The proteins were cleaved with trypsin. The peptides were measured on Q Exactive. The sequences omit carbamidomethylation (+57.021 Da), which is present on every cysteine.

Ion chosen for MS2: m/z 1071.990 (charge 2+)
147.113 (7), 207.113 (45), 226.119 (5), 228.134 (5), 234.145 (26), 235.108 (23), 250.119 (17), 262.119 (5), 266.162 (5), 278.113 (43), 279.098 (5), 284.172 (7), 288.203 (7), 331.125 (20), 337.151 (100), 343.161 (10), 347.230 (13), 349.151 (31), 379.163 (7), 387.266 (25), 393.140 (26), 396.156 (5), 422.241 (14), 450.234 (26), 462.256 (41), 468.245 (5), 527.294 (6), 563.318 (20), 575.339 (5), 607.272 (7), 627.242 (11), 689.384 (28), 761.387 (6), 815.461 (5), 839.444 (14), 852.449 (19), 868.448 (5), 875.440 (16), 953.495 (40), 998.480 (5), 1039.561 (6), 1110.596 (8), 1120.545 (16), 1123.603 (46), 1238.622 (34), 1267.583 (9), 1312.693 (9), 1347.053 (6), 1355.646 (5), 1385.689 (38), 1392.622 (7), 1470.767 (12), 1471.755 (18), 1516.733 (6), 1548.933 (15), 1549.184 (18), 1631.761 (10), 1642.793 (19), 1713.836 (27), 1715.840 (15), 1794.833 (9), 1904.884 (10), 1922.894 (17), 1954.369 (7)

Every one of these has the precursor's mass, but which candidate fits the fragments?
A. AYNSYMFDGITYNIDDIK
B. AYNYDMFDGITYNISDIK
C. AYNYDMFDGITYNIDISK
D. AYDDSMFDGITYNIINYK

C, that is, AYNYDMFDGITYNIDISK. The number of matched b and y ions is 4 for A, 15 for B, 17 for C and 2 for D.

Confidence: confident, 99%
Annotated peaks:
- y10, 1123.603
- a2, 207.113
- internal-YN, 278.113
- y4, 462.256
- y8, 953.495
- y12, 1385.689
- y11, 1238.622
- b3, 349.151
- y6, 689.384
- internal-NYD, 393.140
- y2, 234.145
- b2, 235.108
- y7, 852.449
- internal-YN-CO, 250.119
- y3, 347.230
- b5, 627.242
- internal-NID, 343.161
- y14, 1631.761
- y15, 1794.833
- y1, 147.113
- internal-TYN, 379.163
- y13, 1516.733
- internal-NI, 228.134
- internal-YD, 279.098
- y5, 575.339